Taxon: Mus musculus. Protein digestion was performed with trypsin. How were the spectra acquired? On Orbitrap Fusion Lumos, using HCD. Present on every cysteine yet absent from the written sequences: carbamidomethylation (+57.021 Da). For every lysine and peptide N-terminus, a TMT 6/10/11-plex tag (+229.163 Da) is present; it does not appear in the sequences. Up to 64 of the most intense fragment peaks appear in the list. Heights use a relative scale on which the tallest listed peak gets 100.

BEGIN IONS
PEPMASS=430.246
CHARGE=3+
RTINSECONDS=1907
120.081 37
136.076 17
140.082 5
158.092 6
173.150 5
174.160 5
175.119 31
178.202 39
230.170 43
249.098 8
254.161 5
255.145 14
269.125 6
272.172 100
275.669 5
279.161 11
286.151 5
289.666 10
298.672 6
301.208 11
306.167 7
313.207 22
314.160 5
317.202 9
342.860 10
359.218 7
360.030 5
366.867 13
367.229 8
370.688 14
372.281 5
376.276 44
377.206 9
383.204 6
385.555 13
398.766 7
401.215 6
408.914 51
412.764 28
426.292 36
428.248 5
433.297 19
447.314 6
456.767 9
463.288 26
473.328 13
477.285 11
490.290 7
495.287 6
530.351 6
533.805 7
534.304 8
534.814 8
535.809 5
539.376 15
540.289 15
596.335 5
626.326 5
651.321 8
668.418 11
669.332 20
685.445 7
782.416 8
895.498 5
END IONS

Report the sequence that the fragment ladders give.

The precursor has m/z 430.246 and charge 3+, which gives a neutral mass of 1287.716 Da.

The y ions, taken from the C-terminus, build up from water plus a proton (19.018):
y1 175.119: +156.101 = R
y2 272.172: +97.053 = P
y3 401.215: +129.043 = E
How far from the last y ion to MH+? 887.51 = a gap that this step does not resolve

b-ion series, N-terminus onward, starting at 1.007 (a proton):
b1 377.206: +376.199 = M(+15.99) with the terminal +229.16
b2 490.290: +113.084 = L/I

The complement of y 401.215 lies 398.23 from b 490.290: a gap that this step does not resolve

What the steps support is M(+15.99)L<398.23>EPR; they leave the rest open. I and L are not distinguished.

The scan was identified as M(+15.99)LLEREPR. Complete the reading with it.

398.23: LER, 398.228 by calculation
Peptide mass: 1287.717 Da (calculated).

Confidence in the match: almost certain, 99%
Peak labels: 175.119 -> y1, 272.172 -> y2, 401.215 -> y3, 279.161 -> y4 2+, 456.767 -> y7 2+, 377.206 -> b1, 490.290 -> b2, 158.092 -> y1-NH3, 254.161 -> y2-H2O, 255.145 -> y2-NH3, 383.204 -> y3-H2O, 540.289 -> y4-NH3, 669.332 -> y5-NH3, 782.416 -> y6-NH3, 895.498 -> y7-NH3, 426.292 -> b2-CH4SO, 539.376 -> b3-CH4SO, 668.418 -> b4-CH4SO, 408.914 -> parent-CH4SO 3+, 230.170 -> cleaved tag